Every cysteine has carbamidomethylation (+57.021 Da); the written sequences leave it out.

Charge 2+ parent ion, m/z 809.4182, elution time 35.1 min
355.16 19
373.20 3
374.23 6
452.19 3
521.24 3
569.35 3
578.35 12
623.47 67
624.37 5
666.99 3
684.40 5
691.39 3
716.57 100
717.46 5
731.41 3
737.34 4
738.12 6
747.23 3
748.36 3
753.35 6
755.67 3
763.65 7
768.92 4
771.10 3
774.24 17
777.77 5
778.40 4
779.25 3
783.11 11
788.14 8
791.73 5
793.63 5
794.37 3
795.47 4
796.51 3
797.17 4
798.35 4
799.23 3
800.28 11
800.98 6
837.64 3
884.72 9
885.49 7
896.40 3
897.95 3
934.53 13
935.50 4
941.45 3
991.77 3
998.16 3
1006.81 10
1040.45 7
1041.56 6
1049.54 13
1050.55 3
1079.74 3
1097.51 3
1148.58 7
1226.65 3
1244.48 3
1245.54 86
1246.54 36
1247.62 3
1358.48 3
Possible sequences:
#1 VSWPVDEGGLGFNLK | firm
Modifications: none; Calculated mass: 1616.8199 Da; Precursor error: +1.2 ppm; Matched intensity: 68%; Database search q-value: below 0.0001; Precursor neutral mass: 1616.822 Da
Peak annotations:
355.16 b3-H2O
373.20 b3
374.23 y3
452.19 b4-H2O
521.24 y4
569.35 b5
578.35 y5
623.47 y12^2+
684.40 b6
691.39 y6
716.57 y13^2+
731.41 y7-NH3
748.36 y7
800.28 precursor-H2O^2+
934.53 y9
935.50 y9 isotope
1040.45 b10
1049.54 y10
1050.55 y10 isotope
1097.51 b11
1148.58 y11
1226.65 b12-H2O
1245.54 y12
1246.54 y12 isotope

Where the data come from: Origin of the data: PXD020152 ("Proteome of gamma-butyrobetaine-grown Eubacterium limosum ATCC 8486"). The sample derives from Eubacterium limosum. Experimental condition: strain: ATCC 8486; genome: CP019962.1; material: cells; treatment: gamma-butyrobetaine as growth substrate; dose: 50 mM; medium: defined anaerobic low salt medium. Proteolysis was carried out with trypsin. Acquisition was done on Orbitrap Fusion. Fragment tolerance: 0.5 m/z.